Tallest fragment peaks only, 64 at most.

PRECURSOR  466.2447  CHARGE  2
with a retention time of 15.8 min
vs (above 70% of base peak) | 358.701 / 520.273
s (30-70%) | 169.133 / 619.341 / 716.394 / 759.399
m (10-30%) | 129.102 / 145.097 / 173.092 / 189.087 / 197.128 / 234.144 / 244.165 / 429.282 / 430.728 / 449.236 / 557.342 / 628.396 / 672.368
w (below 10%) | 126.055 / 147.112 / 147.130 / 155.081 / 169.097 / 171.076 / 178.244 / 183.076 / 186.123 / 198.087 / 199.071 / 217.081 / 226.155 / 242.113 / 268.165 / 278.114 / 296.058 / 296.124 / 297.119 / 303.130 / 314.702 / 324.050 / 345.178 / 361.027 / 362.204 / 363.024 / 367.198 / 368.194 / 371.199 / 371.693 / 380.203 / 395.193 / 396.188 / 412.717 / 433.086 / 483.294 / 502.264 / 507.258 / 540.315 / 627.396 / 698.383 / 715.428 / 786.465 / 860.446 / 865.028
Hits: {"ATSDQGKPK": 0.99}
Modified residues: none; Calculated monoisotopic mass: 930.4771 Da; Backbone bonds with an ion: 7 of 8; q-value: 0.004; Precursor neutral mass: 930.475 Da; Residues whose order the peaks leave open: G6-K7
Matched peaks:
y1-H2O	129.10
a2	145.10
y1	147.11
b2-H2O	155.08
b2	173.09
y2-H2O	226.16
b3-H2O	242.11
y2	244.17
y7-H2O^2	371.20
y7-NH3^2	371.69
y7^2	380.20
y4	429.28
y8^2	430.73
y5-NH3	540.32
y5	557.34
y6	672.37
y7	759.40
y8	860.45

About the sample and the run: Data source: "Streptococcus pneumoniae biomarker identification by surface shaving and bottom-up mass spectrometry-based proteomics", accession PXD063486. This one is from Streptococcus pneumoniae. Sample details: strain: CCUG 17113; material: intact cells (surface-shaved peptides); medium: Columbia agar with 5% horse blood; time: 18 h (stationary phase); extract: trypsin surface shaving; method: Orbitrap Fusion Lumos, DDA. Enzyme used for proteolysis: trypsin.